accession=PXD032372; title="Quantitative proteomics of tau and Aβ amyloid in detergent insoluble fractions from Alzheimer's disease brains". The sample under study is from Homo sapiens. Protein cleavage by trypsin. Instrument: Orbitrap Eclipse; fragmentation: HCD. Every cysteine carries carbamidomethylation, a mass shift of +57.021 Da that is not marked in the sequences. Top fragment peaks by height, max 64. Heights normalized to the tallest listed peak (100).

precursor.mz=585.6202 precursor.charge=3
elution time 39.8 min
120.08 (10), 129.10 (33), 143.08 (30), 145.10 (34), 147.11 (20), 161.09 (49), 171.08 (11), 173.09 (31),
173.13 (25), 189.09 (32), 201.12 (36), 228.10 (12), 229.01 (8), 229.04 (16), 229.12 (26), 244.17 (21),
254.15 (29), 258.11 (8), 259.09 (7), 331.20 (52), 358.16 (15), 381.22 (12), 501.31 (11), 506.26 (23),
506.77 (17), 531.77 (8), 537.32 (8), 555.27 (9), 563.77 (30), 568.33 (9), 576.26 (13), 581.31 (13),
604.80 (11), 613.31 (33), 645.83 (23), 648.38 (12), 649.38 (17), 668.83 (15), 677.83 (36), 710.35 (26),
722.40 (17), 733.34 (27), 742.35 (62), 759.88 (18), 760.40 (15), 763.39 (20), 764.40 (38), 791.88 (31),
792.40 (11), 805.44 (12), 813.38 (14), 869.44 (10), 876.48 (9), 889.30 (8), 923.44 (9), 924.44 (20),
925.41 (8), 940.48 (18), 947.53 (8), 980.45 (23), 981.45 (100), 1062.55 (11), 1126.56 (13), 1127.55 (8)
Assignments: 147.11 -> y1; 381.22 -> y3; 537.32 -> y4; 722.40 -> y6; 869.44 -> y7; 940.48 -> y8; 506.26 -> y9++; 1126.56 -> y10; 563.77 -> y10++; 613.31 -> y11++; 677.83 -> y12++; 742.35 -> y13++; 791.88 -> y14++; 173.09 -> b2; 129.10 -> y1-H2O; 805.44 -> y7-CH4SO; 876.48 -> y8-CH4SO; 923.44 -> y8-NH3; 555.27 -> y10-NH3++; 581.31 -> y11-CH4SO++; 604.80 -> y11-NH3++; 645.83 -> y12-CH4SO++; 668.83 -> y12-H2O++; 710.35 -> y13-CH4SO++; 733.34 -> y13-H2O++; 759.88 -> y14-CH4SO++; 254.15 -> b3-H2O; 145.10 -> a2; 244.17 -> a3; 258.11 -> internal DAA; 358.16 -> internal VEE
Possible identities:
#1 ATVEEVDAAM(ox)NARPHK	high
Modifications: oxidation on M10 | Molecular formula: C72H119N23O26S | Calculated monoisotopic mass: 1753.8417 Da | Error: -1.7 ppm | Bonds covered: 12 of 15 | Precursor neutral mass: 1753.839 Da | Cleavage: one end was not made by the enzyme